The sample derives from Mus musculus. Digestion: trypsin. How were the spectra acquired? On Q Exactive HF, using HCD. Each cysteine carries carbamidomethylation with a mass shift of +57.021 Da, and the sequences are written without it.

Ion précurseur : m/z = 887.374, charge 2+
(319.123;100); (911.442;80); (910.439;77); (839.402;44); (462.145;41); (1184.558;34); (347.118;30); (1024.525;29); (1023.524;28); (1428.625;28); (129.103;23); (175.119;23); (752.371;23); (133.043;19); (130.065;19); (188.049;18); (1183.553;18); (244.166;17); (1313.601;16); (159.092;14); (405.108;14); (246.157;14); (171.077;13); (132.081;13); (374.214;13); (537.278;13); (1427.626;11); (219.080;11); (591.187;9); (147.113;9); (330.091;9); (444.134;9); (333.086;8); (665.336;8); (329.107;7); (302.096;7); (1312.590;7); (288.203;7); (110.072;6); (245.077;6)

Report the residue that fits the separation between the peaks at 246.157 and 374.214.
With a residue mass of 128.059, glutamine (Q) matches the gap of 128.057.

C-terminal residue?
That is arginine (R).

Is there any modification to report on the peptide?
No.

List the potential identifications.
- CWDECIASSQYQAR [99%]

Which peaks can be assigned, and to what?
133.043 → a1
159.092 → W immonium
175.119 → y1
245.077 → int(DE)
246.157 → y2
319.123 → a2
329.107 → b2-H2O
347.118 → b2
374.214 → y3
405.108 → int(DEC)
444.134 → b3-H2O
462.145 → b3
537.278 → y4
591.187 → b4
665.336 → y5
752.371 → y6
839.402 → y7
910.439 → y8
911.442 → y8 iso1
1023.524 → y9
1024.525 → y9 iso1
1183.553 → y10
1312.590 → y11
1427.626 → y12

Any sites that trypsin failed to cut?
None were missed.